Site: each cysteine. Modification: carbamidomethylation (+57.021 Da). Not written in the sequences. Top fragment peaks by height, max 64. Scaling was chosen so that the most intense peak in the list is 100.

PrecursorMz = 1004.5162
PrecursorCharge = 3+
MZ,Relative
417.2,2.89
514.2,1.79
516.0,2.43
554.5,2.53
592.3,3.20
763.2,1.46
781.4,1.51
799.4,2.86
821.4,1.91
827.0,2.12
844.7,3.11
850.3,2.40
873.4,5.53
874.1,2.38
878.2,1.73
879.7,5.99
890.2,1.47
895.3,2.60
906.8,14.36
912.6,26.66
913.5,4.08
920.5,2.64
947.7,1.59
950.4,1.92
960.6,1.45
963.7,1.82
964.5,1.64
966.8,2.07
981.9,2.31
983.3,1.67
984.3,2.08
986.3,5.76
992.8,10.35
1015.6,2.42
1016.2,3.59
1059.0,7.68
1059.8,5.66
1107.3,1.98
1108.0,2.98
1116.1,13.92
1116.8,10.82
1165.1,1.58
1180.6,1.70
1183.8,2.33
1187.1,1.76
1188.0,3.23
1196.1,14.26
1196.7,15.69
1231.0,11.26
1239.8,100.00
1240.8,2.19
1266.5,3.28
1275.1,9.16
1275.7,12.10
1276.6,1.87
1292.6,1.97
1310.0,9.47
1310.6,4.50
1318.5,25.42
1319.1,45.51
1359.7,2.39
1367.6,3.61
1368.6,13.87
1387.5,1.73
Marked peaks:
- y22^2, 1239.8
- y24^2, 1319.1
- y25^3, 912.6
- y21^2, 1196.1
- y20^2, 1116.1
- y25^2, 1368.6
- y22-H2O^2 or y22-NH3^2, 1231.0
- y24-H2O^2 or y24-NH3^2, 1310.0
- y23^2, 1275.1
- y19^2, 1059.0
- y24^3, 879.7
- y14^2, 799.4
- b8, 895.3
- y18^2, 1015.6
- y11, 1183.8
Shortlist:
1. YLVSASCNSPSFTIWDVSQGLGTPIRR (90%)
Modifications: only the fixed ones; Chemical formula: C133H207N37O41S; Bond coverage: 10 of 26; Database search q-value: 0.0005; Order taken from the database: Y1-L2, P10-T13, I14-D16, V17-R27

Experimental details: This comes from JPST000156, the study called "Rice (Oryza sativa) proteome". The sample comes from Oryza sativa. Sample details: material: undifferentiated cultured cells; extract: tryptic digest; fraction: IEF fraction 5. Proteolytic enzyme: trypsin. Measurements were performed with LTQ Orbitrap as the instrument. Low-resolution MS/MS; allow 0.5 m/z on fragment masses.